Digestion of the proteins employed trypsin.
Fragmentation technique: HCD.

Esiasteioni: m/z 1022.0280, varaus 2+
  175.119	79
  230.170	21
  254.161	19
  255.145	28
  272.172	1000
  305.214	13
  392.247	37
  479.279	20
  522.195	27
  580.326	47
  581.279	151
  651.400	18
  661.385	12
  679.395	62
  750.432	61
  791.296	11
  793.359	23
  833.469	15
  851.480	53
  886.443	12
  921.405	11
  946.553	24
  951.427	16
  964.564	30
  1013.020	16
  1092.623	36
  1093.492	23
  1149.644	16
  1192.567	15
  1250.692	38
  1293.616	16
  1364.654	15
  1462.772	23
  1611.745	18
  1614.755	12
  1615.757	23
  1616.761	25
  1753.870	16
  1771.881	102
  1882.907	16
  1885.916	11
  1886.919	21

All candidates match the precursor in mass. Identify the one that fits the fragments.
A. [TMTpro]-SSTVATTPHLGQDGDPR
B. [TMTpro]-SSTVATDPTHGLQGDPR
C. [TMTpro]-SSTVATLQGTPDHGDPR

Final answer: C, [TMTpro]-SSTVATLQGTPDHGDPR. Totals of matched b and y ions: 13 for A, 13 for B and 21 for C.

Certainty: confident, 99%
Peaks accounted for:
- 175.119: y1
- 254.161: y2-H2O
- 255.145: y2-NH3
- 272.172: y2
- 305.214: whole tag
- 392.247: b1
- 479.279: b2
- 522.195: int PDHGD
- 580.326: b3
- 581.279: y5
- 651.400: a4
- 661.385: b4-H2O
- 679.395: b4
- 750.432: b5
- 793.359: y7
- 833.469: b6-H2O
- 851.480: b6
- 886.443: b15(2+)
- 946.553: b7-H2O
- 951.427: y9
- 964.564: b7
- 1013.020: parent-H2O(2+)
- 1092.623: b8
- 1149.644: b9
- 1192.567: y11
- 1250.692: b10
- 1293.616: y12
- 1364.654: y13
- 1462.772: b12
- 1753.870: b15-H2O
- 1771.881: b15